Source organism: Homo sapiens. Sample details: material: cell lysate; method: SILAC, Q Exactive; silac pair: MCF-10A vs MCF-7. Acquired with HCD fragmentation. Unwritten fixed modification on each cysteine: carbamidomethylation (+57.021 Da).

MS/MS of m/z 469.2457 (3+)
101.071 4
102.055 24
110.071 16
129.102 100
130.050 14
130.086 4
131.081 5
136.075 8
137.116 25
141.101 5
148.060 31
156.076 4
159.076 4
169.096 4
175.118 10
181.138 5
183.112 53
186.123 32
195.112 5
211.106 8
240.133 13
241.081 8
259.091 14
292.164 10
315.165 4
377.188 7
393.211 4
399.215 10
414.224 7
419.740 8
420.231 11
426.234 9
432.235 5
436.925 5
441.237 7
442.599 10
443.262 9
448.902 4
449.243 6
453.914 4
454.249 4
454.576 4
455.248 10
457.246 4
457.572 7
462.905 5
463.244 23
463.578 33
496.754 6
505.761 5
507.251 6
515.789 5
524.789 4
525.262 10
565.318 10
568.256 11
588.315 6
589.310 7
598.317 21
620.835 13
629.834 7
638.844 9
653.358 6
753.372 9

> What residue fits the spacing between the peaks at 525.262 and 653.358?
With a residue mass of 128.095, lysine (K) matches the gap of 128.096.

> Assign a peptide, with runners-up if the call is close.
(pyro)-QVGKEKGKYKEE 99%

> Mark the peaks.
183.112 -> a2, 463.578 -> p-H2O+++ M+1, 186.123 -> GK internal, 148.060 -> y1, 102.055 -> immonium E, 463.244 -> p-H2O+++, 598.317 -> y10++, 259.091 -> y2-H2O, 130.050 -> y1-H2O, 620.835 -> b11-H2O++, 240.133 -> a3, 568.256 -> y4, 292.164 -> KY internal, 565.318 -> b10++, 399.215 -> y10+++, 525.262 -> b5, 638.844 -> y11-H2O++, 443.262 -> GKEK internal, 753.372 -> y6, 136.075 -> immonium Y, 419.740 -> b8++, 211.106 -> b2, 441.237 -> y7++, 589.310 -> y10-H2O++, 629.834 -> b11++, 377.188 -> y6++, 496.754 -> y8-H2O++, 507.251 -> b5-H2O, 653.358 -> b6, 505.761 -> y8++, 432.235 -> y7-H2O++, 315.165 -> GKE internal, 101.071 -> immonium Q